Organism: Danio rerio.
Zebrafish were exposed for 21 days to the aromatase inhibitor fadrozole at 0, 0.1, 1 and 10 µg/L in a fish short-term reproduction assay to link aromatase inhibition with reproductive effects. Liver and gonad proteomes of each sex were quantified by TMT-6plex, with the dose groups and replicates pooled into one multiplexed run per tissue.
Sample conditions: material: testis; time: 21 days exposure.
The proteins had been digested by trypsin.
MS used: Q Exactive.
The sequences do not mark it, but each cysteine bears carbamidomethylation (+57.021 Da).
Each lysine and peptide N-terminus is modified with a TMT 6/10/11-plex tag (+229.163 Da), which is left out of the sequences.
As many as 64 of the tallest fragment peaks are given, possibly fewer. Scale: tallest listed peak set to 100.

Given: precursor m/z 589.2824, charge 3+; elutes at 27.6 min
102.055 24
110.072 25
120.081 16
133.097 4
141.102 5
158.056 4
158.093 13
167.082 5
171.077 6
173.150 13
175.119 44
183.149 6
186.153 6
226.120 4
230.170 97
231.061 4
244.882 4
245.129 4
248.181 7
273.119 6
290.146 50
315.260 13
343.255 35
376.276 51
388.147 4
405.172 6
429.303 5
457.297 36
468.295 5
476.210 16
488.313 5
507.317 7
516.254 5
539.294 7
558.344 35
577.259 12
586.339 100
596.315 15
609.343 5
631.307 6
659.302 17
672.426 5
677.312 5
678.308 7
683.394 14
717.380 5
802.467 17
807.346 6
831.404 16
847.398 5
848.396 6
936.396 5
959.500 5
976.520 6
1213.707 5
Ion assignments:
175.119: y1
290.146: y2
405.172: y3
476.210: y4
577.259: y5
678.308: y6
807.346: y7
936.396: y8
343.255: b1
457.297: b2
586.339: b3
683.394: b4
959.500: b6
158.093: y1-NH3
273.119: y2-NH3
388.147: y3-NH3
315.260: a1
429.303: a2
558.344: a3
231.061: DD internal
245.129: PF internal
102.055: imm. E
120.081: imm. F
230.170: whole tag
Candidate: LNEPFEETTADDR (99%)
Mods: only the fixed ones
Error: -6.5 ppm
Bonds covered: 12 of 12
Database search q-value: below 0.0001
Protein: Fatty acid binding protein 11a (fabp4a, Q66I80)
Residues: 68-80
Organism: Danio rerio
Observed mass: 1764.825 Da
Order not fixed by the main ion series: none